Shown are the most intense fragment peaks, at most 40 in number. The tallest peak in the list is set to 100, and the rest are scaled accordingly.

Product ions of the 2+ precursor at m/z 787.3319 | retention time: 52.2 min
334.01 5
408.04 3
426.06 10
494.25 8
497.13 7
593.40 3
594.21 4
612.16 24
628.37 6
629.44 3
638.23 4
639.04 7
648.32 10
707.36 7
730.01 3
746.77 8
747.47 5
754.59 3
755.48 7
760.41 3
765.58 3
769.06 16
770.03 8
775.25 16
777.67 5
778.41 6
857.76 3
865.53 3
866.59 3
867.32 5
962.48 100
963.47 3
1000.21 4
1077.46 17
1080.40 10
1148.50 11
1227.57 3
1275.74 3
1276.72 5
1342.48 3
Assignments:
| m/z | ion |
|---|---|
| 494.25 | y4+ |
| 593.40 | y5+ +V |
| 707.36 | y6+ +N |
| 865.53 | y8+ +SA |
| 962.48 | y9+ +P |
| 1077.46 | y10+ +D |
| 1148.50 | y11+ +A |
| 648.32 | y12++ +M[Oxidation] |
| 730.01 | y13++ +Y |
| 426.06 | b3+ +DYM[Oxidation] |
| 497.13 | b4+ +A |
| 612.16 | b5+ +D |
| 867.32 | b8+ +PSA |
| 1080.40 | b10+ +NV |
| 1227.57 | b11+ +F |
| 1342.48 | b12+ +N[Deamidated] |
| 760.41 | y7-H2O+ |
| 408.04 | b3-H2O+ |
| 594.21 | b5-H2O+ |
Putative peptide: DYM[Oxidation]ADPSANVFN[Deamidated]GR (0.98)
Matched intensity: 66% | Bond coverage: 11 of 13 | Measured neutral mass: 1572.649 Da | Order not shown by the fragments: S7-A8, G13-R14

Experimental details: The protein sample was treated with trypsin for digestion. The spectra come from LTQ Orbitrap Velos, and fragmentation was by CID. Fragment tolerance: 0.5 m/z.